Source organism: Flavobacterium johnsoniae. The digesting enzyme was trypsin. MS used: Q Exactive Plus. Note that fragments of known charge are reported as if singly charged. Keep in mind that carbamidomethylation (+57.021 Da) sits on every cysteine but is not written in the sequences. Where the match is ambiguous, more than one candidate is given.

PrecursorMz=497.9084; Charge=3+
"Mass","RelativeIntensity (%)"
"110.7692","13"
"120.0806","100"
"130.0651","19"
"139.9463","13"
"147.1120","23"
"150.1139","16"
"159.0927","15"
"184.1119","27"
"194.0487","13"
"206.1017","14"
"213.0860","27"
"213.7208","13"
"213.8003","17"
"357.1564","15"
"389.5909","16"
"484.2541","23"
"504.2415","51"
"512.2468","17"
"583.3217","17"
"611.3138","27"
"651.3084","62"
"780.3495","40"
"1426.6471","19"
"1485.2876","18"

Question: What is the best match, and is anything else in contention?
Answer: LPDWVTEFNNEK - 99%

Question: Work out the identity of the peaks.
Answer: {"imm F": 120.0806, "y1+": 147.1120, "imm W": 159.0927, "int. PD": 213.0860, "a4+": 484.2541, "y4+": 504.2415, "b4+": 512.2468, "a5+": 583.3217, "b5+": 611.3138, "y5+": 651.3084, "y6+": 780.3495}

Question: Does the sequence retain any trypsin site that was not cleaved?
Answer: No.

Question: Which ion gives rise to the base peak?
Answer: You are looking at imm F at m/z 120.0806, which corresponds to the immonium ion of phenylalanine.

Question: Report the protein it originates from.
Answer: Predicted pyrophosphatase or phosphodiesterase, AlkP superfamily (SAMN05444388_102662, A0A1M5JRF8), residues 189 to 200.

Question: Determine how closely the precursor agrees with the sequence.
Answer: The m/z calculates to 497.9087, so the error is -0.5 ppm.